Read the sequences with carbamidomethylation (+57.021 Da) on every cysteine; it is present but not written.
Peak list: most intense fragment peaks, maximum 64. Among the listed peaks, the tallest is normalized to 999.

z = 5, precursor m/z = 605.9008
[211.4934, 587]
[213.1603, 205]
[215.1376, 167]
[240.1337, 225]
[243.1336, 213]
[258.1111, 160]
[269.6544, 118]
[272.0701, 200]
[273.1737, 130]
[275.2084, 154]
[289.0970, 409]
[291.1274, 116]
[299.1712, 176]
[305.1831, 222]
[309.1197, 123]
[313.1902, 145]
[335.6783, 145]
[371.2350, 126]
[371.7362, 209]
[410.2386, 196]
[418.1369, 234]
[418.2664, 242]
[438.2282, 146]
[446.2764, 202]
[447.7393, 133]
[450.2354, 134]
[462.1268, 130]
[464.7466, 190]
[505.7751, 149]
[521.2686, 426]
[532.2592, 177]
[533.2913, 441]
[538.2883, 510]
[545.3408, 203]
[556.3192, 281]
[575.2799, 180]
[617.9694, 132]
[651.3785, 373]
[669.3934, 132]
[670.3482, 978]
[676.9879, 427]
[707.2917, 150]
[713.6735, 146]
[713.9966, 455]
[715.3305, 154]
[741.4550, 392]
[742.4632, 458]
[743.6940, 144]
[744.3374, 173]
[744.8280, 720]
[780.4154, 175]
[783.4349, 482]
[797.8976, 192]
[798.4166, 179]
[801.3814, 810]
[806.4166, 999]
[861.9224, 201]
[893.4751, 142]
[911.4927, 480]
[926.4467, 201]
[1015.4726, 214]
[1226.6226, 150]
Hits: {"EKVAQLEAQCQEPCKDTVQIHDITGK": "90%"}
Error: +1.0 ppm
Share of listed intensity explained: 50%
Backbone bonds with an ion: 10 of 25
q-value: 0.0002
From protein: Fibrinogen gamma chain (FGG, P02679)
Location: 152-177
Precursor neutral mass: 3024.468 Da
Explained peaks: 215.1376 [IT internal]; 240.1337 [b2-H2O]; 243.1336 [LE internal]; 269.6544 [b5-H2O^2]; 289.0970 [QC internal]; 299.1712 [VAQ internal]; 305.1831 [y3]; 335.6783 [y6^2]; 410.2386 [b4-H2O]; 418.1369 [CQE internal]; 418.2664 [y4]; 447.7393 [y8-NH3^2]; 533.2913 [y5]; 538.2883 [b5-H2O]; 651.3785 [b6-H2O]; 669.3934 [b6]; 670.3482 [y6]; 676.9879 [y17^3]; 780.4154 [b7-H2O]; 783.4349 [y7]; 797.8976 [y14-NH3^2]; 806.4166 [y14^2]; 861.9224 [y15-H2O^2]; 893.4751 [y8-H2O]; 911.4927 [y8]; 926.4467 [y16-NH3^2]; 1226.6226 [y11]

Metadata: Sample organism: Homo sapiens. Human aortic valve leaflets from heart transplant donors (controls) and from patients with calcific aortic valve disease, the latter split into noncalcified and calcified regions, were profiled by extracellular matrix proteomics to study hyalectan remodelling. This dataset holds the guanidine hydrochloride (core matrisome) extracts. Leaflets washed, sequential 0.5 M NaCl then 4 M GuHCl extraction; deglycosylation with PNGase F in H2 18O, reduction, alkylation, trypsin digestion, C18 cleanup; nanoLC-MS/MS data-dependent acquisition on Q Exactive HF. Conditions of this sample: material: aortic valve leaflet; extract: 4 M guanidine hydrochloride extract (core matrisome), deglycosylated. Protein cleavage by trypsin. Acquisition: HCD on Q Exactive HF.